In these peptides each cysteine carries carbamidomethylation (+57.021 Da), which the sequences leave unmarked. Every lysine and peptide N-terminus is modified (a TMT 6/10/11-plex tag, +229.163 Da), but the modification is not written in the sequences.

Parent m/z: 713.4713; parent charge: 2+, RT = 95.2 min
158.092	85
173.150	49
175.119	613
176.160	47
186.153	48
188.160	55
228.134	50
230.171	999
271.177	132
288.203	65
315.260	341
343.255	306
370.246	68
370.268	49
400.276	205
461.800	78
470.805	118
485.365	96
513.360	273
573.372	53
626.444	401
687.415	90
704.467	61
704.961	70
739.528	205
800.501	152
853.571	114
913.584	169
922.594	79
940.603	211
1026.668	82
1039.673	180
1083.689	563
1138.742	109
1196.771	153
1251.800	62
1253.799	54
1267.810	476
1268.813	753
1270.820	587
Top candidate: IGLLLNSVVLR - near certain
Elemental formula: C63[13C]4H121N16[15N]O16
Error: -0.1 ppm
Bonds covered: 10 of 10
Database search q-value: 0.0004
Residues the ladder does not order: none
Ion assignments:
158.092	85 (y1-NH3)
173.150	49 (?)
175.119	613 (y1)
176.160	47 (?)
186.153	48 (?)
188.160	55 (?)
228.134	50 (internal LN)
230.171	999 (cleaved tag)
271.177	132 (y2-NH3)
288.203	65 (y2)
315.260	341 (a1)
343.255	306 (b1)
370.246	68 (y3-NH3)
370.268	49 (?)
400.276	205 (b2)
461.800	78 (?)
470.805	118 (?)
485.365	96 (a3)
513.360	273 (b3)
573.372	53 (y5)
626.444	401 (b4)
687.415	90 (y6)
704.467	61 (p-H2O(2+))
704.961	70 (p-NH3(2+))
739.528	205 (b5)
800.501	152 (y7)
853.571	114 (b6)
913.584	169 (y8)
922.594	79 (b7-H2O)
940.603	211 (b7)
1026.668	82 (y9)
1039.673	180 (b8)
1083.689	563 (y10)
1138.742	109 (b9)
1196.771	153 (?)
1251.800	62 (?)
1253.799	54 (?)
1267.810	476 (?)
1268.813	753 (?)
1270.820	587 (?)

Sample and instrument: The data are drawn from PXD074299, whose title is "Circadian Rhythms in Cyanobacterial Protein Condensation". In terms of species, the sample is from Synechococcus elongatus PCC 7942 = FACHB-805. The study asks how the circadian clock controls glycogen metabolism in the cyanobacterium Synechococcus elongatus PCC 7942, focusing on rhythmic condensation of glycogen synthase GlgA. Cells collected at dawn and dusk were separated into insoluble pellet and soluble supernatant fractions, and their proteomes were compared by TMT-labelled quantitative proteomics. Digested with trypsin. MS instrument: Orbitrap Fusion Lumos | fragmentation: HCD.